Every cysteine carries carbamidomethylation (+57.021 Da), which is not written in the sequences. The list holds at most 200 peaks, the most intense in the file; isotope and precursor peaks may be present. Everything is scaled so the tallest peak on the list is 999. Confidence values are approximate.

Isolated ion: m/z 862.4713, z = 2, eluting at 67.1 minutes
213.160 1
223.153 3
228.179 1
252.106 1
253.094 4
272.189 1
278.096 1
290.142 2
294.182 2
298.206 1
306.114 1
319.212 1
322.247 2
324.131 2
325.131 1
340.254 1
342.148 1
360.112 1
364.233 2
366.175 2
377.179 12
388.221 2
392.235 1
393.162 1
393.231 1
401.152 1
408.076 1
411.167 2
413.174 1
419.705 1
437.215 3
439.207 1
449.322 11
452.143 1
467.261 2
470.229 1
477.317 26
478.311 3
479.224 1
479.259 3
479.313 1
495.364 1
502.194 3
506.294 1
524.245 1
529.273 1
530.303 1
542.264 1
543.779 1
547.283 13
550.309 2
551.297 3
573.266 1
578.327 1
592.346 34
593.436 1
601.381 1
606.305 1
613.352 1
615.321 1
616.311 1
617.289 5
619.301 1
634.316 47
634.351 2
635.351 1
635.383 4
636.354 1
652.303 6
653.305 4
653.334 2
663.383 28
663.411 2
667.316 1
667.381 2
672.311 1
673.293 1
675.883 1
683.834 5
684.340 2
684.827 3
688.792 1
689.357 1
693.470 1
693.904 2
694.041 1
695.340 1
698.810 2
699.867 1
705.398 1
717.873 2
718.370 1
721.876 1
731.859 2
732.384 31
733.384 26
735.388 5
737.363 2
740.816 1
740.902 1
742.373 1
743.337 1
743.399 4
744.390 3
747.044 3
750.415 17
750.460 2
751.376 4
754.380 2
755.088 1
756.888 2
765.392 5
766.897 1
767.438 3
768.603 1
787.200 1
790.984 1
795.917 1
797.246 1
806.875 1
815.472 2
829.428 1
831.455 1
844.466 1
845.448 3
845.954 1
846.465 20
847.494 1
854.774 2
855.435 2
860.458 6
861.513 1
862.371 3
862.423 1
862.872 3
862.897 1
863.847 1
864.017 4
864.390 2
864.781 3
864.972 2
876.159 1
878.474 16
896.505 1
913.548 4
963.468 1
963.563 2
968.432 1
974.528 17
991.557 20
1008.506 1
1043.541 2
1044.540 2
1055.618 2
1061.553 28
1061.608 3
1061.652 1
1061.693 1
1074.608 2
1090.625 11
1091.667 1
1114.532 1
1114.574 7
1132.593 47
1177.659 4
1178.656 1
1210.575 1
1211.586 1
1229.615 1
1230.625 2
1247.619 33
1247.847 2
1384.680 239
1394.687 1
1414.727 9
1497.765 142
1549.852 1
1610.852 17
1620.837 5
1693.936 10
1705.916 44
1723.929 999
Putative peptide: LLIHDASQLVSGISDR (0.99)
Monoisotopic mass: 1722.9264 Da; Protein: Ig-like domain-containing protein (A0A8C1YKV7); Order taken from the database: G12-I13, D15-R16
Ion assignments: 213.160: int. LV, 253.094: int. HD, 290.142: y2, 322.247: b3-H2O, 324.131: int. HDA, 364.233: int. LIH, 366.175: int. IHD, 377.179: y3, 437.215: int. IHDA, 449.322: a4, 477.317: b4, 479.259: y9-NH3(2+), 529.273: y5-H2O, 547.283: y5, 592.346: b5, 616.311: y6-H2O, 617.289: y6-NH3, 634.316: y6, 635.383: a6, 663.383: b6, 683.834: y13-H2O(2+), 684.340: y13-H2O(2+) M+1, 750.415: b7, 766.897: b15-NH3(2+), 846.465: y8, 860.458: b8-H2O, 878.474: b8, 963.563: a9, 974.528: y9, 991.557: b9, 1043.541: y10-H2O, 1044.540: y10-NH3, 1061.553: y10, 1090.625: b10, 1132.593: y11, 1177.659: b11, 1178.656: b11 M+1, 1229.615: y12-H2O, 1247.619: y12, 1384.680: y13, 1497.765: y14, 1610.852: y15, 1723.929: precursor

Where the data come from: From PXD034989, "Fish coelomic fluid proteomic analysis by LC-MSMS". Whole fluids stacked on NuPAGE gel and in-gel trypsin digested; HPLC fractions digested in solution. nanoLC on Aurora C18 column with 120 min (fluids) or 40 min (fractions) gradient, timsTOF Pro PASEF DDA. The peptides come from proteins digested with trypsin. Instrument used: timsTOF Pro.